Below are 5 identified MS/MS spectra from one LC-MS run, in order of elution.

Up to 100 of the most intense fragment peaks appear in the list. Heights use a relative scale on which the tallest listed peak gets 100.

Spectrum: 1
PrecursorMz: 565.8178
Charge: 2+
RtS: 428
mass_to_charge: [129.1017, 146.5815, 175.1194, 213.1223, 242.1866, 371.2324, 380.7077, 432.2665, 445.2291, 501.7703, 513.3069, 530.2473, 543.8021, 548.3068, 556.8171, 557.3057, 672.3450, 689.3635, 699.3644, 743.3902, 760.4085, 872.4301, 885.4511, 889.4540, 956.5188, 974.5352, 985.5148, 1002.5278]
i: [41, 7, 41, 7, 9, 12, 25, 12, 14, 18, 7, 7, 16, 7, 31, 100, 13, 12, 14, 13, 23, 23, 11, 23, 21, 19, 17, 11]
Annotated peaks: {"175.1194": "y1", "432.2665": "y3", "689.3635": "y6", "760.4085": "y7", "380.7077": "y7^2", "889.4540": "y8", "445.2291": "y8^2", "1002.5278": "y9", "501.7703": "y9^2", "242.1866": "b2", "371.2324": "b3", "513.3069": "b5", "699.3644": "b7", "956.5188": "b9", "672.3450": "y6-NH3", "743.3902": "y7-NH3", "872.4301": "y8-NH3", "985.5148": "y9-NH3", "556.8171": "prec-H2O^2", "557.3057": "prec-NH3^2"}
Proposed peptide: KLEAAGETRR, 0.99
Precursor error: +0.6 ppm
Order not fixed by the main ion series: G6-E7, T8-R9

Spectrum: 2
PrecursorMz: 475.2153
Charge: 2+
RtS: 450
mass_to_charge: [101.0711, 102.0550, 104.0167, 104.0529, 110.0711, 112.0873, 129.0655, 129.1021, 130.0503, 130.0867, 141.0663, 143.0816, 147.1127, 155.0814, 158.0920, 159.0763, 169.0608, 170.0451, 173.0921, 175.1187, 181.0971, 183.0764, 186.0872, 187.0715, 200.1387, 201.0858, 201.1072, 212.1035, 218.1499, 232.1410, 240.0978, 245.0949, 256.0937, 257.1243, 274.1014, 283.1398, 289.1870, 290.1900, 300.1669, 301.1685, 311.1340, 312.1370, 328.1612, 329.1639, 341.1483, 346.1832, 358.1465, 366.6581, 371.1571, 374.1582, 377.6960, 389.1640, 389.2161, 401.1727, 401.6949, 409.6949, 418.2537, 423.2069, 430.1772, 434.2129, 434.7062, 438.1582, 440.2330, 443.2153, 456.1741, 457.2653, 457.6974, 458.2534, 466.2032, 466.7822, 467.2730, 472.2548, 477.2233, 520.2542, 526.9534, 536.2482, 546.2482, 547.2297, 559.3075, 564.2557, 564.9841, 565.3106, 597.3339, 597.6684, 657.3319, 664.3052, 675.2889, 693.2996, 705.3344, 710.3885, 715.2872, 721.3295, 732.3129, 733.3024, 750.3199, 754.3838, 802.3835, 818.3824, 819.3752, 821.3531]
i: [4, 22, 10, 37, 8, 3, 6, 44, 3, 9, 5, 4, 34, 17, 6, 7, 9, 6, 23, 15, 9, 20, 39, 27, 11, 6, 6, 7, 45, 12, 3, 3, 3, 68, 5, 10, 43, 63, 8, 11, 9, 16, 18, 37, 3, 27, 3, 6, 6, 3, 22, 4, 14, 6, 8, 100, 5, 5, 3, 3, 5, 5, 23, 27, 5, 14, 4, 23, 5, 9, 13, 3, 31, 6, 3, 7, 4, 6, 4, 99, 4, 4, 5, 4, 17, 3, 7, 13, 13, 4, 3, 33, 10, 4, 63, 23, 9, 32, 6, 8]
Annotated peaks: {"147.1127": "y1", "218.1499": "y2", "389.2161": "y4", "536.2482": "y5", "664.3052": "y6", "721.3295": "y7", "818.3824": "y8", "409.6949": "y8^2", "129.1021": "y1-H2O", "130.0867": "y1-NH3", "200.1387": "y2-H2O", "472.2548": "y5-CH4SO", "657.3319": "y7-CH4SO", "754.3838": "y8-CH4SO", "377.6960": "y8-CH4SO^2", "201.1072": "a2", "443.2153": "prec-CH4SO^2", "283.1398": "int(PGQ)", "430.1772": "int(PGQM[Oxidation])", "101.0711": "imm Q", "104.0529": "imm M"}
Proposed peptide: MPGQM[Oxidation]GNAK, 0.85; or M[Oxidation]PGQMGNAK, 0.10
The doubt is over which residue is modified.
Precursor error: +0.3 ppm
Order not fixed by the main ion series: G6-N7

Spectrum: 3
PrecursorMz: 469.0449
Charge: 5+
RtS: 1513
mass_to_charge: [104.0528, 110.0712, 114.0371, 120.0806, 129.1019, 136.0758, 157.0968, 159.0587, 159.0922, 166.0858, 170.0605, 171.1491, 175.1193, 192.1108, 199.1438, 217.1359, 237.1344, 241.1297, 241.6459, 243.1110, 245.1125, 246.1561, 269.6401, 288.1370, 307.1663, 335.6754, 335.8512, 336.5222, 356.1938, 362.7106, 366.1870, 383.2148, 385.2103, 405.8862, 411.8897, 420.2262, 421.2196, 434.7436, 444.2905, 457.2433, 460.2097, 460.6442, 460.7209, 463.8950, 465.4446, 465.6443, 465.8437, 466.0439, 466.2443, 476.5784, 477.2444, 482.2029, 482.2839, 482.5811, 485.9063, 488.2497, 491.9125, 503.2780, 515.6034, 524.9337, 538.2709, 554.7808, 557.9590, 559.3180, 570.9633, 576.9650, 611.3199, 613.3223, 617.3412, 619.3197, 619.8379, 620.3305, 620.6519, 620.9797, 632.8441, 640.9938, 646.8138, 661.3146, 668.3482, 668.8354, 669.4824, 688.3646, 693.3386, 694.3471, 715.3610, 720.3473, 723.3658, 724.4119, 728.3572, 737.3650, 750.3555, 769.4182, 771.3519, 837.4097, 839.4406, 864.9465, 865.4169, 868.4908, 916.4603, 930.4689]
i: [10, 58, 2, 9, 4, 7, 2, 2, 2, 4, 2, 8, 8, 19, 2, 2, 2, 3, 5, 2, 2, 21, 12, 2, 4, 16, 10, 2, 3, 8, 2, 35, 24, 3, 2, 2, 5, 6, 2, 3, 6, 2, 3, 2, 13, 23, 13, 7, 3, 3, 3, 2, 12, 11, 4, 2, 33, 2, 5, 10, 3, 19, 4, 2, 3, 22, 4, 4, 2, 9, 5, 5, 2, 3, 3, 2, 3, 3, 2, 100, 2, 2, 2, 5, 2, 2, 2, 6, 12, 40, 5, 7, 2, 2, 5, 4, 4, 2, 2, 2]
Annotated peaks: {"175.1193": "y1", "246.1561": "y2", "383.2148": "y3", "192.1108": "y3^2", "482.2839": "y4", "241.6459": "y4^2", "613.3223": "y5", "307.1663": "y5^2", "335.6754": "y6^2", "769.4182": "y7", "385.2103": "y7^2", "868.4908": "y8", "434.7436": "y8^2", "503.2780": "y9^2", "335.8512": "y9^3", "411.8897": "y11^3", "640.9938": "y17^3", "421.2196": "b3", "617.3412": "b5", "554.7808": "b9^2", "611.3199": "b10^2", "668.8354": "b11^2", "737.3650": "b12^2", "491.9125": "b12^3", "524.9337": "b13^3", "557.9590": "b14^3", "864.9465": "b15^2", "576.9650": "b15^3", "930.4689": "b16^2", "620.6519": "b16^3", "366.1870": "y3-NH3", "694.3471": "y13-H2O^2", "241.1297": "b2-NH3", "728.3572": "b12-H2O^2", "465.4446": "prec-H2O^5", "465.6443": "prec-NH3^5", "129.1019": "int(VG-CO)", "157.0968": "int(VG)", "171.1491": "int(VV-CO)", "199.1438": "int(VV)", "237.1344": "int(HV)", "288.1370": "int(VGM)", "104.0528": "imm M", "110.0712": "imm H", "136.0758": "imm Y", "465.8437": "prec-NH3^5+i", "466.0439": "prec-NH3^5+2i", "466.2443": "prec-NH3^5+3i"}
Proposed peptide: TRYPVYRGDLDHVVGMVHAR, 0.99
Precursor error: -1.2 ppm
Order not fixed by the main ion series: T1-Y3, P4-V5, Y6-D9

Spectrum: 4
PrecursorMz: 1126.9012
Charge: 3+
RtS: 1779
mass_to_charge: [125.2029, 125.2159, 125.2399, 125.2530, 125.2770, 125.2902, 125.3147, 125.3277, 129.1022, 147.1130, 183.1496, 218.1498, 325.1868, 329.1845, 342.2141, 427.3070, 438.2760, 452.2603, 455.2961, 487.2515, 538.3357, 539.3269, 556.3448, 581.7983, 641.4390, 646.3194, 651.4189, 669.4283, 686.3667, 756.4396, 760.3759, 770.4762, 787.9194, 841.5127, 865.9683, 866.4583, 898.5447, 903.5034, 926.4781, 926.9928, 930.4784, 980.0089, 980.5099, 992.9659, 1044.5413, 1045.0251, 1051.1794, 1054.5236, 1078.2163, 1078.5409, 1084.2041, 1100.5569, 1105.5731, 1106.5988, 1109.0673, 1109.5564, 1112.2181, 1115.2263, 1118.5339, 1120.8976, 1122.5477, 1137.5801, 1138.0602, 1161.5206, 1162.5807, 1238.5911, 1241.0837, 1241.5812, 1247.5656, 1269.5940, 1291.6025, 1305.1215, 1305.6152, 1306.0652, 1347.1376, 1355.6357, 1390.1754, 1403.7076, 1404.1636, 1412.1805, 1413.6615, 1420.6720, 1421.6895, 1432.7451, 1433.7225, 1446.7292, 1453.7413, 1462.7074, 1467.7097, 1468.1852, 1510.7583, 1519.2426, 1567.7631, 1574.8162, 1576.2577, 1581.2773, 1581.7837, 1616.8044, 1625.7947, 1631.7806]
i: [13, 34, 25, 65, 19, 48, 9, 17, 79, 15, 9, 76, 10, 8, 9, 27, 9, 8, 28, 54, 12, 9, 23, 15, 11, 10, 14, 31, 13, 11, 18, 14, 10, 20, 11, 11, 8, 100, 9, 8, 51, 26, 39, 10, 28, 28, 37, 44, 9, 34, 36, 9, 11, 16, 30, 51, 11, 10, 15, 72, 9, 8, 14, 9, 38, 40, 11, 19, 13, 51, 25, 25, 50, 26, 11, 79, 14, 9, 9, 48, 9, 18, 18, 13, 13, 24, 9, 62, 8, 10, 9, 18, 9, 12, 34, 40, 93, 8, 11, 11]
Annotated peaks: {"147.1130": "y1", "218.1498": "y2", "487.2515": "y5", "756.4396": "y7", "903.5034": "y8", "452.2603": "y8^2", "1105.5731": "y10", "1162.5807": "y11", "581.7983": "y11^2", "646.3194": "y12^2", "1420.6720": "y13", "760.3759": "y14^2", "1241.0837": "y22^2", "1269.5940": "y23^2", "1305.1215": "y24^2", "1355.6357": "y25^2", "1412.1805": "y26^2", "1462.7074": "y27^2", "1519.2426": "y28^2", "1576.2577": "y29^2", "1051.1794": "y29^3", "1625.7947": "y30^2", "1084.2041": "y30^3", "342.2141": "b3", "455.2961": "b4", "556.3448": "b5", "669.4283": "b6", "770.4762": "b7", "841.5127": "b8", "898.5447": "b9", "865.9683": "b16^2", "930.4784": "b17^2", "980.0089": "b18^2", "1044.5413": "b19^2", "1109.0673": "b20^2", "1137.5801": "b21^2", "1238.5911": "b23^2", "1390.1754": "b25^2", "1446.7292": "b26^2", "1581.2773": "b29^2", "1616.8044": "b30^2", "129.1022": "y1-H2O", "1631.7806": "y15-NH3", "1347.1376": "y25-NH3^2", "1567.7631": "y29-NH3^2", "325.1868": "b3-NH3", "438.2760": "b4-NH3", "538.3357": "b5-H2O", "539.3269": "b5-NH3", "651.4189": "b6-H2O", "1100.5569": "b20-NH3^2", "427.3070": "a4", "641.4390": "a6", "1120.8976": "prec-H2O^3", "329.1845": "int(NLT)", "980.5099": "b18^2+i", "1241.5812": "y22^2+i", "1305.6152": "y24^2+i", "1581.7837": "b29^2+i"}
Proposed peptide: KVNLTITAGPERDTSFEVEEGSDFRIPGDAK, 0.99
Precursor error: +2.3 ppm
Order not fixed by the main ion series: P10-F16, S22-D23, P27-D29

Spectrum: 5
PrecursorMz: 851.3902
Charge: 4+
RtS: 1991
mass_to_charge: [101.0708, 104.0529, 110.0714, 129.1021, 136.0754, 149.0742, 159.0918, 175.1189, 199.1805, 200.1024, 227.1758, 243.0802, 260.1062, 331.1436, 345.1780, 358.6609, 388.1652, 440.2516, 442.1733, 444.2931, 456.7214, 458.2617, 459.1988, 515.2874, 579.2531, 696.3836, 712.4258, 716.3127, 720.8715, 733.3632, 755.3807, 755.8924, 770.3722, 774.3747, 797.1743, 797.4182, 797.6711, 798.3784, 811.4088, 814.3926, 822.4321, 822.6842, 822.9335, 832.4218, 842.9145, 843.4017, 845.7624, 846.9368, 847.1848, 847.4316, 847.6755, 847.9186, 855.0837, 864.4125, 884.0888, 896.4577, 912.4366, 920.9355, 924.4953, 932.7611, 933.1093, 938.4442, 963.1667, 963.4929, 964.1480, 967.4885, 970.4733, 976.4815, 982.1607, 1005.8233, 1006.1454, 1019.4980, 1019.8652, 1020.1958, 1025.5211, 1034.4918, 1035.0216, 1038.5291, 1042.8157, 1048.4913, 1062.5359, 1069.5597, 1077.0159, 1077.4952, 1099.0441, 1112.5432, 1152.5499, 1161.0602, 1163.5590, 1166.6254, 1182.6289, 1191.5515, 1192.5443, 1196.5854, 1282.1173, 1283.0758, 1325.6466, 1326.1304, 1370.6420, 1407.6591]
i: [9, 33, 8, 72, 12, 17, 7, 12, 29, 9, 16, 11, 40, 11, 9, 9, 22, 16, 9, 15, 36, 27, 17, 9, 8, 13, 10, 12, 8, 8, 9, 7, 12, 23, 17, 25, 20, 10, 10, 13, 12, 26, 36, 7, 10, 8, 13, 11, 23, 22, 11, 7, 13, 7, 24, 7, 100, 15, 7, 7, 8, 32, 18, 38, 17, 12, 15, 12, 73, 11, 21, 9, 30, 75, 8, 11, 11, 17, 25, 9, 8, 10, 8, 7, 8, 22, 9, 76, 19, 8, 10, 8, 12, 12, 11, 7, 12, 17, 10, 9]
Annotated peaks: {"832.4218": "y14^2", "896.4577": "y15^2", "1019.4980": "y17^2", "1077.0159": "y18^2", "1112.5432": "y19^2", "1161.0602": "y20^2", "774.3747": "y20^3", "1196.5854": "y21^2", "1282.1173": "y23^2", "855.0837": "y23^3", "1325.6466": "y24^2", "884.0888": "y24^3", "938.4442": "y25^3", "1048.4913": "y28^3", "260.1062": "b2", "388.1652": "b3", "459.1988": "b4", "129.1021": "y1-H2O", "1152.5499": "y20-NH3^2", "243.0802": "b2-NH3", "442.1733": "b4-NH3", "331.1436": "int(QAM)", "101.0708": "imm Q", "104.0529": "imm M", "136.0754": "imm Y"}
Proposed peptide: MQQAMYSGNAPADMDKFVEEAREEAKQEAK, 0.90
Precursor error: -0.3 ppm
Order not fixed by the main ion series: M1-Q2, G8-N9, M14-D15, F17-K30
Probable co-eluting peptide: DTKLGPEEITRDIPNAGDEALKNLDHDGVIR (4+, m/z 851.19): y1 175.1189, b3 345.1780, y4 444.2931, b4 458.2617, b5 515.2874, y6 696.3836, y7 811.4088, y8 924.4953, y10 1166.6254

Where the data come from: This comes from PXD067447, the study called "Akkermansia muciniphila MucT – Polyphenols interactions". Taxon: Akkermansia muciniphila ATCC BAA-835. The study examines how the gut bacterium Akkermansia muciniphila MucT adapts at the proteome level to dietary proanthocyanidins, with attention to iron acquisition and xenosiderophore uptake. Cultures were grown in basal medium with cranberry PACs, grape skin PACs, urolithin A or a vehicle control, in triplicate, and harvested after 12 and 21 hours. Sample details: strain: MucT (ATCC BAA-835); material: cells; medium: basal medium; treatment: vehicle control; time: 12 h. Proteins were subjected to digestion with trypsin. Instrument: Orbitrap Exploris 480, HCD.